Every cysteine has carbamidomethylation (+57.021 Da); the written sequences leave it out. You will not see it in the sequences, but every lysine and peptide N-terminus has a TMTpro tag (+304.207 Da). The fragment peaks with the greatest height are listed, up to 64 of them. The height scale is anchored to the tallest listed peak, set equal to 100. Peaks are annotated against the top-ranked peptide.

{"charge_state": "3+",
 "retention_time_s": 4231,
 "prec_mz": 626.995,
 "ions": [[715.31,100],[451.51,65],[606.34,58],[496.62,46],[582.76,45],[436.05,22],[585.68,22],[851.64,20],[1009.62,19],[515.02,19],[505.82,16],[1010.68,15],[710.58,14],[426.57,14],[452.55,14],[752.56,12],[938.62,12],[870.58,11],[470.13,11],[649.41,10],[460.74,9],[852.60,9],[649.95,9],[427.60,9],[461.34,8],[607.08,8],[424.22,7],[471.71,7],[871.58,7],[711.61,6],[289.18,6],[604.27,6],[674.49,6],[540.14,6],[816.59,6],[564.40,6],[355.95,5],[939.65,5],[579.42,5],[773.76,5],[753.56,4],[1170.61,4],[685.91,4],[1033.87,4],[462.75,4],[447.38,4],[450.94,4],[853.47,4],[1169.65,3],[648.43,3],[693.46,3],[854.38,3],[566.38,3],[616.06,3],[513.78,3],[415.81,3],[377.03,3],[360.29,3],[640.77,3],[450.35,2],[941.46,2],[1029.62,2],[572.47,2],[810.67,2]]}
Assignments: 451.51 (y1), 582.76 (y2), 710.58 (y3), 355.95 (y3++), 870.58 (y4), 436.05 (y4++), 515.02 (y6++), 566.38 (b3), 752.56 (b5), 851.64 (b6), 426.57 (b6++), 938.62 (b7), 470.13 (b7++), 1009.62 (b8), 1169.65 (b9), 585.68 (b9++), 649.41 (b10++), 715.31 (b11++), 496.62 (b8-H2O++), 452.55 (y1 M+1), 711.61 (y3 M+1), 753.56 (b5 M+1), 871.58 (y4 M+1), 939.65 (b7 M+1), 1010.68 (b8 M+1)
Proposed peptides:
  GGFGEVSACQMK (prob. 0.99)
Modifications: only the fixed ones; Chemical formula: C68[13C]14H133N17[15N]4O24S2; Monoisotopic mass: 1877.9625 Da; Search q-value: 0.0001; Protein match: Rhodopsin kinase GRK1 (Grk1, Q9WVL4); Residues: 199-210; Protein's organism: Mus musculus; Order not fixed by the main ion series: G1-F3, G4-E5

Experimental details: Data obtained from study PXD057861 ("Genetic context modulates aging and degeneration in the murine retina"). Organism: Mus musculus. Experimental condition: material: retina; mixed conditions: nine mouse strains at 4, 12 and 18 months, both sexes, plus pooled carrier channel. Peptides were produced with trypsin as the protease. Fragment spectra were generated by CID and measured on Orbitrap Eclipse. Fragment masses are of low resolution, good to about 0.5 m/z.